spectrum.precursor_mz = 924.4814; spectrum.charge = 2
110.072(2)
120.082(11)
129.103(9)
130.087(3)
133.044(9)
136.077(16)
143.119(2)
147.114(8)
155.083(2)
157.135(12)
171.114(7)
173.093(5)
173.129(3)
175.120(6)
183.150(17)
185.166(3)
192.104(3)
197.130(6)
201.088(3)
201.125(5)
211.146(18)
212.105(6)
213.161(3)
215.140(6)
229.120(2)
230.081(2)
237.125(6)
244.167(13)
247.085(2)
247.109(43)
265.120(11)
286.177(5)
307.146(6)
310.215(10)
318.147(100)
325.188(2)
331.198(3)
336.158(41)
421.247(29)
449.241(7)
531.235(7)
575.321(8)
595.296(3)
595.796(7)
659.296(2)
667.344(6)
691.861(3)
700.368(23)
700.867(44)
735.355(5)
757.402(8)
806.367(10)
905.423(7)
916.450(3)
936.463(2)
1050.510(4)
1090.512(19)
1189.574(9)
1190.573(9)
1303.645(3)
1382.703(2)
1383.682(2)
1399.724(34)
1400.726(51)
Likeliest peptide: YTAIPIVGQVFQSHC[Carbamidomethyl]K
Match confidence: 99%
Mods: carbamidomethylation on C15; Formula: C84H130N22O23S; Calculated mass: 1846.9400 Da; Precursor mass error: +4.5 ppm; Backbone bonds with an ion: 10 of 15; Source protein: Microsomal triglyceride transfer protein large subunit (MTTP, P55157); Observed mass: 1846.948 Da; Order not shown by the fragments: Y1-T2, P5-I6, G8-V10, S13-H14
Assignments: 147.114 y1; 307.146 y2; 531.235 y4; 659.296 y5; 806.367 y6; 1090.512 y9; 1189.574 y10; 595.296 y10(2+); 1399.724 y12; 700.368 y12(2+); 265.120 b2; 336.158 b3; 449.241 b4; 129.103 y1-H2O; 130.087 y1-NH3; 1382.703 y12-NH3; 691.861 y12-NH3(2+); 247.109 b2-H2O; 318.147 b3-H2O; 237.125 a2; 421.247 a4; 155.083 int TA-H2O; 173.093 int TA; 183.150 int IP-CO; 185.166 int IV-CO; 211.146 int IP; 213.161 int IV; 286.177 int TAI; 310.215 int PIV; 110.072 imm H; 120.082 imm F; 133.044 imm C(cam); 136.077 imm Y; 1190.573 y10+i; 1400.726 y12+i

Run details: Species sampled: Homo sapiens. The sample: method: Q Exactive, LC-MS/MS. Enzymatic digestion was performed using trypsin. Dissociation method: HCD.